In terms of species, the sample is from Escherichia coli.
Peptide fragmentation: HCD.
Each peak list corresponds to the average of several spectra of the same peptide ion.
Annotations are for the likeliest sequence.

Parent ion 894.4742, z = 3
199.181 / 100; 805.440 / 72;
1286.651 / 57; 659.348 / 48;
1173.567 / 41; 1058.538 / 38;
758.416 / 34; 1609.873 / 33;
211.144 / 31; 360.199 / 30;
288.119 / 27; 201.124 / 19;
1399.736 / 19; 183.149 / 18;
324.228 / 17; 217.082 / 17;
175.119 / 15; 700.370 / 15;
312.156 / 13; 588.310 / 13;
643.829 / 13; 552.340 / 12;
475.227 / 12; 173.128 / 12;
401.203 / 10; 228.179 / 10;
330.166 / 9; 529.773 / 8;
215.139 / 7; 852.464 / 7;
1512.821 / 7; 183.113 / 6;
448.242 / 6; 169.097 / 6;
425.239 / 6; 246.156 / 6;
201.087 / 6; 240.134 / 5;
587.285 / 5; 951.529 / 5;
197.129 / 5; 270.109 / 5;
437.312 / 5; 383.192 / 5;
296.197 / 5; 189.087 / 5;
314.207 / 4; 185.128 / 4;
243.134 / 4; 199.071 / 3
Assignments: int LS-CO (173.13); y1 (175.12); int LS-H2O (183.11); int PL-CO (183.15); int AL (185.13); int SE-CO (189.09); int SE-H2O (199.07); int EA (201.09); int LS (201.12); int PL (211.14); int SE (217.08); y2 (246.16); int SEA-H2O (270.11); int SEA (288.12); int LLS-H2O (296.20); int LSE-H2O (312.16); int LLS (314.21); int PLI (324.23); int LSE (330.17); y3 (360.20); int LSEA (401.20); int PLIL (437.31); y8(2+) (448.24); y4 (475.23); y9(2+) (529.77); int PLILD (552.34); y10(2+) (587.29); y5 (588.31); y11(2+) (643.83); y6 (659.35); y12(2+) (700.37); y7 (758.42); y14(2+) (805.44); y9 (1058.54); y10 (1173.57); y11 (1286.65); y12 (1399.74); y13 (1512.82); y14 (1609.87)
Possible identities:
- ERLLLSEAC[Carbamidomethyl]PLILDYHVALDNAR (99%)
Modifications: carbamidomethylation on C9; Chemical formula: C118H193N33O36S; Matched intensity: 81%; Residues whose order the peaks leave open: E1-C9